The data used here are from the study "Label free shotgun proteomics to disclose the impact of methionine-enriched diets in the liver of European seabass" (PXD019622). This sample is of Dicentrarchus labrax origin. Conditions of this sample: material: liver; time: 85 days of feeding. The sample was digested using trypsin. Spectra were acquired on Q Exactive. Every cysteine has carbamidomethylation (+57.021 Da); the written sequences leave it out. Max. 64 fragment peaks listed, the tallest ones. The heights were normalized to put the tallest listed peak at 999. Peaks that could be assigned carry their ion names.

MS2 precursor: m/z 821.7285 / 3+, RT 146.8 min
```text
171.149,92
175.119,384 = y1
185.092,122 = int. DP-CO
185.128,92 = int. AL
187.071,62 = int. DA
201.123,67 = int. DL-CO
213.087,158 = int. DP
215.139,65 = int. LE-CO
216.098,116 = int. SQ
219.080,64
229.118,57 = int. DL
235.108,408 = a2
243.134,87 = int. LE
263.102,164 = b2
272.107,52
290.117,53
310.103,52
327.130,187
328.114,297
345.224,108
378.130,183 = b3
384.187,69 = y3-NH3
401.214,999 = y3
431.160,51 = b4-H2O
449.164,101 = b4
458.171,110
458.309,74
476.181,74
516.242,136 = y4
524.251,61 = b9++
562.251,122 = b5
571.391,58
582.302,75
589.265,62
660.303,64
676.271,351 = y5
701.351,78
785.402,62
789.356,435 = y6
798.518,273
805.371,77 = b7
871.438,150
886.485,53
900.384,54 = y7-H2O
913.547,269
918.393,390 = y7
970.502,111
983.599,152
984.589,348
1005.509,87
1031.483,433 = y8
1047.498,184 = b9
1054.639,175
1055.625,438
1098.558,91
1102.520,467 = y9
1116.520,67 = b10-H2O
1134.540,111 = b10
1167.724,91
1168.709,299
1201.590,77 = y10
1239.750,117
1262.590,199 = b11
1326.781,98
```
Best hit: DFDALKDLESQVALELCDPER
Certainty: 0.99
Next best: none close
Mods: only the fixed ones | Precursor error: +0.1 ppm | Intensity explained: 60% | Bonds covered: 16 of 20 | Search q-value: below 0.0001